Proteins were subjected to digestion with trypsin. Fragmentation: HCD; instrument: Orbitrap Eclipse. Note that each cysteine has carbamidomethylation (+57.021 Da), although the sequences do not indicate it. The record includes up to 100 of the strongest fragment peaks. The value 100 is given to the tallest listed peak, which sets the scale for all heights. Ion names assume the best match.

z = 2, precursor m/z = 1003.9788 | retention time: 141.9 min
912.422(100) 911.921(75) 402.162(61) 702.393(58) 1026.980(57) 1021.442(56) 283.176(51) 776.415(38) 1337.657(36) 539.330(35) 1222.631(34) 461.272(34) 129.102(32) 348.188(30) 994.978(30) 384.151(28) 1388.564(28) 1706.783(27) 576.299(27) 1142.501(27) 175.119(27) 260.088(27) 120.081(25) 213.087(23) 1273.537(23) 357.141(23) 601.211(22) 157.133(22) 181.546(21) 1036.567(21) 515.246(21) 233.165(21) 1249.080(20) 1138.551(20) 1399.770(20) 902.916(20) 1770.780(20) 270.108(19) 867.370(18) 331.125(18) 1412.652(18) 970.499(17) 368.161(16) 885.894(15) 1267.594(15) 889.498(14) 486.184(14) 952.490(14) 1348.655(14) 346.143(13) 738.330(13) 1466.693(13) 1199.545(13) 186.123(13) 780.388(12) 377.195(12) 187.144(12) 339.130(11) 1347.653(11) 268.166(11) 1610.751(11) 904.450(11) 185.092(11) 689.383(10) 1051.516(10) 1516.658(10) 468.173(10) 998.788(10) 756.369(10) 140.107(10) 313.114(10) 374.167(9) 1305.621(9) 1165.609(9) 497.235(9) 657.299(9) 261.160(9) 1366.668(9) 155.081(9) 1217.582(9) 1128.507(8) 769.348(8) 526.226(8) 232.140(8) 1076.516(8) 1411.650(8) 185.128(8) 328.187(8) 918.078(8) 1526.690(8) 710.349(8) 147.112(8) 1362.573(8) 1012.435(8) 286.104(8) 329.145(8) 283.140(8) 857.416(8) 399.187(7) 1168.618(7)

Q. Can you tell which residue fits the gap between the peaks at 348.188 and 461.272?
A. With a residue mass of 113.084, leucine or isoleucine (L/I) matches the gap of 113.084.

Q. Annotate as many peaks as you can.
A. {"912.42": "y18++ M+1", "911.92": "y18++", "776.42": "y8", "1337.66": "y13", "1222.63": "y12", "461.27": "y5", "129.10": "y1-H2O", "348.19": "y4", "994.98": "prec-H2O++", "576.30": "y6", "260.09": "internal-DGS", "120.08": "imm(F)", "357.14": "internal-PDGS", "601.21": "internal-PDGSEN[Deamidated]", "157.13": "a2", "1036.57": "y10", "902.92": "y18-H2O++", "270.11": "internal-PDG", "889.50": "y9", "486.18": "internal-PDGSE", "1466.69": "y14", "1610.75": "y16", "689.38": "y7", "1165.61": "y11", "185.13": "b2", "147.11": "y1"}

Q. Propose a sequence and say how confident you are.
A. AIPDGSEN[Deamidated]GEFLSLDLGGSK
Confidence: 99%